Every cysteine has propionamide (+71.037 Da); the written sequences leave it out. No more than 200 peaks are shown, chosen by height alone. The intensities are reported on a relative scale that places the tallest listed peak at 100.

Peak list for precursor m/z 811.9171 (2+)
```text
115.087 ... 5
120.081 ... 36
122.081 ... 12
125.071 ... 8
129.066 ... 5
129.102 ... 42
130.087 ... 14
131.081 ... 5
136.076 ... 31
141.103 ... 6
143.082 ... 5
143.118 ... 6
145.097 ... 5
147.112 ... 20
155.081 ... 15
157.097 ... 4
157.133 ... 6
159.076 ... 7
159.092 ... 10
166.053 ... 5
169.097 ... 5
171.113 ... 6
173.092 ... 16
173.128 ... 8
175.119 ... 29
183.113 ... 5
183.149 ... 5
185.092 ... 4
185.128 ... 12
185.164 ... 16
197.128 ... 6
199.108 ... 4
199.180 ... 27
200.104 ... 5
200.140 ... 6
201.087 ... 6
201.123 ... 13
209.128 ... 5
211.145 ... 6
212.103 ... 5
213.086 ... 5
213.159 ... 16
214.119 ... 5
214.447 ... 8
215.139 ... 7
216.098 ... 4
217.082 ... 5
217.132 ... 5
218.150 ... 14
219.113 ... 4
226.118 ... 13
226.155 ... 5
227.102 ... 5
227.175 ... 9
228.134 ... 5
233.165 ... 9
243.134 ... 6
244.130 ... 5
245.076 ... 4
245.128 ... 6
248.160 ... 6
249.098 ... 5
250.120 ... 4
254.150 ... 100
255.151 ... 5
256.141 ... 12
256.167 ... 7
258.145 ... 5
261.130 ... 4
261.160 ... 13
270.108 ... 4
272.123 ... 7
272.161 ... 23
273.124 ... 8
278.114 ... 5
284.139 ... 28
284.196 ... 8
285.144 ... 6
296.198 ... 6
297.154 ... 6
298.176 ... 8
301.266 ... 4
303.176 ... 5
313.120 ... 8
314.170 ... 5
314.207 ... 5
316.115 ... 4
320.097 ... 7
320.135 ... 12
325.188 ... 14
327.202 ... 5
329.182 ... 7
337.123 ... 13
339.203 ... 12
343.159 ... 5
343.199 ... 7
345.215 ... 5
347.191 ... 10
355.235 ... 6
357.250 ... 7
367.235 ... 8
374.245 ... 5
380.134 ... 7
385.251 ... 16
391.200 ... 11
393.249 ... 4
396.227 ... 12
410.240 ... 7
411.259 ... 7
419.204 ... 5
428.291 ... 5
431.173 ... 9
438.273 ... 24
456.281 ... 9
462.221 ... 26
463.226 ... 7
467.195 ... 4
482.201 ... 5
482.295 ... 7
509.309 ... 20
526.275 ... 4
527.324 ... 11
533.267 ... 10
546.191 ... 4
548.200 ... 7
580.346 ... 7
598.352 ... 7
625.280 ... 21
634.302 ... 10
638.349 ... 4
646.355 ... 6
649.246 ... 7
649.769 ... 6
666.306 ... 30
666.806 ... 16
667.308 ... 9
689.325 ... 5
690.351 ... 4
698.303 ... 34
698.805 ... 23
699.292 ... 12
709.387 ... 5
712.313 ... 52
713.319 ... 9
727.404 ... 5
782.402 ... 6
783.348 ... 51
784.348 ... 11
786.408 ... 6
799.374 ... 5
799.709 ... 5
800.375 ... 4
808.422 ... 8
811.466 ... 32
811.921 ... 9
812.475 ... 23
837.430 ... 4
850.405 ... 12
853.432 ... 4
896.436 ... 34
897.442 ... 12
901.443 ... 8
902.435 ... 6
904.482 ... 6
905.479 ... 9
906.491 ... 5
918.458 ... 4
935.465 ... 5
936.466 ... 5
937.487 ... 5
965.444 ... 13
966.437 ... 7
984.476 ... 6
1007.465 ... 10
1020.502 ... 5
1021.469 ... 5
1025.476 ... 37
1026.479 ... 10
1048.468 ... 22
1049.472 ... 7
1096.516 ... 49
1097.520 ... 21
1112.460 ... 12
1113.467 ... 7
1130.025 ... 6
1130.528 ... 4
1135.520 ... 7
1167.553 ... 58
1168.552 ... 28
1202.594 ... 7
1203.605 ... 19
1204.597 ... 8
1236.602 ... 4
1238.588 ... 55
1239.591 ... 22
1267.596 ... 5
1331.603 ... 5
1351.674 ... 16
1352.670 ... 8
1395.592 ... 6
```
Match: ATVLAAAELASYDEAK
Chance of being right: 99%
Modifications: none
Theoretical neutral mass: 1621.8199 Da
Mass error: -0.2 ppm
Intensity explained: 50%
Bond coverage: 14 of 15
Observed mass: 1621.820 Da
Residues the ladder does not order: A1-T2
Fragment annotation: 254.150: b(3)-H2O, 1167.553: y(11), 1238.588: y(12), 712.313: y(6), 783.348: y(7), 1096.516: y(10), 129.102: y(1)-H2O, 1025.476: y(9), 896.436: y(8), 136.076: imm Y, 1168.552: y(11) M+1, 462.221: y(4), 438.273: b(5)-H2O, 272.161: b(3), 1239.591: y(12) M+1, 625.280: y(5), 1097.520: y(10) M+1, 509.309: b(6)-H2O, 147.112: y(1), 1351.674: y(13), 173.092: b(2), 185.164: internal-VL-CO, 213.159: internal-VL, 155.081: b(2)-H2O, 218.150: y(2), 130.087: y(1)-NH3, 201.123: y(2)-NH3, 897.442: y(8) M+1, 185.128: internal-LA, 527.324: b(6), 784.348: y(7) M+1, 1026.479: y(9) M+1, 1007.465: y(9)-H2O, 347.191: y(3), 811.921: prec 2+, 456.281: b(5), 713.319: y(6) M+1, 284.196: internal-VLA, 367.235: b(4)-H2O, 1352.670: y(13) M+1, 329.182: y(3)-H2O, 272.123: internal-AAE, 256.167: internal-LAA, 580.346: b(7)-H2O, 463.226: y(4) M+1, 159.076: internal-AS, 215.139: internal-EL-CO, 598.352: b(7), 200.140: y(2)-H2O, 296.198: internal-TVL-H2O, 355.235: internal-VLAA, 243.134: internal-EL, 157.133: internal-LA-CO, 201.087: internal-AE, 314.207: internal-TVL, 255.151: b(3)-H2O M+1, 709.387: b(8)-H2O, 115.087: internal-AA-CO, 143.082: internal-AA, 214.119: internal-AAA, 145.097: a(2), 343.159: internal-AAAE, 314.170: internal-AEL, 217.082: internal-DE-CO, 327.202: internal-LAAA, 131.081: internal-AS-CO, 727.404: b(8), 316.115: internal-DEA, 245.076: internal-DE

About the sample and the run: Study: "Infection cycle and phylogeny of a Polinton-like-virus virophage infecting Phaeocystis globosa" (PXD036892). Experimental condition: method: Q Exactive HF. Proteins were cut into peptides with trypsin. MS/MS fragmentation: HCD.